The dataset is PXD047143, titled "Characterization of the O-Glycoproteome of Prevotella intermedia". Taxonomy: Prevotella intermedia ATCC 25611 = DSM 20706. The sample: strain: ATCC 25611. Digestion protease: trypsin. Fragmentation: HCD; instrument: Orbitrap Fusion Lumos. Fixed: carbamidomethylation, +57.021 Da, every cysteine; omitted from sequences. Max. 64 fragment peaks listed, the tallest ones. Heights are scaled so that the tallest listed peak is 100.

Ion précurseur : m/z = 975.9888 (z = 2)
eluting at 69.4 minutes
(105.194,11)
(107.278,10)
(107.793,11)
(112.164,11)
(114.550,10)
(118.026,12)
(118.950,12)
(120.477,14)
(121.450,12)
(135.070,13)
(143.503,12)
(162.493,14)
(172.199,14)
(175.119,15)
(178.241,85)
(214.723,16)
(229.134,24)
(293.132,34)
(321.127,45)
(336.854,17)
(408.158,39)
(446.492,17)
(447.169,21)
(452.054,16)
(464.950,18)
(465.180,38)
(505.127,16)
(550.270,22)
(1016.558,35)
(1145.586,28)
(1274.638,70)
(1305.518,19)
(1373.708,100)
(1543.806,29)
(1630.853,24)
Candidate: [Acetyl]-MFSGIVEEMAQVVAIER (99%)
Chemical formula: C85H139N21O27S2
Calculated monoisotopic mass: 1949.9591 Da
Error: +2.0 ppm
Bonds covered: 8 of 16
Stretches of unproven order: M1-F2, M9-E16
Ion assignments:
ion	m/z
y1	175.119
a2	293.132
b2	321.127
b3	408.158
b4-H2O	447.169
b4	465.180
y9	1016.558
y10	1145.586
y11	1274.638
y12	1373.708
y14	1543.806
y15	1630.853